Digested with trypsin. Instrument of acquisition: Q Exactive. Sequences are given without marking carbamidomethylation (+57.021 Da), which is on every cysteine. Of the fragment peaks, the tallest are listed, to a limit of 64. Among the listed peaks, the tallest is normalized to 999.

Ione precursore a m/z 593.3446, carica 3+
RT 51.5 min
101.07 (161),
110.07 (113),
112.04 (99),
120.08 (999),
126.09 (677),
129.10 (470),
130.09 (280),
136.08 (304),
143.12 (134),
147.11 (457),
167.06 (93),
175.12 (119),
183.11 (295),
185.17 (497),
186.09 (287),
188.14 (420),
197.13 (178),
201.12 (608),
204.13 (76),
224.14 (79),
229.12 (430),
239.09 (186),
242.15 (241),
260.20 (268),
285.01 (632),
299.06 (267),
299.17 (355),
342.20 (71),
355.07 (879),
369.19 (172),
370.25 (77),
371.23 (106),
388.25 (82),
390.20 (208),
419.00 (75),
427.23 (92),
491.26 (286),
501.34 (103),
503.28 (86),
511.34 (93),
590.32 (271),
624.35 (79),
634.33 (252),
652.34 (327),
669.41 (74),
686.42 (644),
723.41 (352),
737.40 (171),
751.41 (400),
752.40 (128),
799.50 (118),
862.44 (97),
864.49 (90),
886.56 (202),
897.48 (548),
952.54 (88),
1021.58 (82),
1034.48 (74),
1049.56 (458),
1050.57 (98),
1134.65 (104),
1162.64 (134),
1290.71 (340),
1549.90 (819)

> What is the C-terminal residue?
Lysine, K.

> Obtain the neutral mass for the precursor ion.
The expression (m/z − 1.00728) × 3 evaluates to 1777.012 Da.

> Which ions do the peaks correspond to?
147.11  y1
260.20  y2
388.25  y3
501.34  y4
686.42  y6
799.50  y7
669.41  y12²⁺
1549.90  y14
229.12  b2
129.10  y1-H2O
130.09  y1-NH3
370.25  y3-H2O
371.23  y3-NH3
862.44  b8-H2O
751.41  b14-NH3²⁺
201.12  a2
299.17  LGQ internal
369.19  PDR internal
652.34  PDRPVS internal
101.07  Imm-Q

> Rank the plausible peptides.
1. IDPDRPVSVLGQIQIK 99%

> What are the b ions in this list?
b2.

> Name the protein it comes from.
Uncharacterized protein (TPE_1129, S5ZTZ7, Treponema pedis), residues 330 to 345.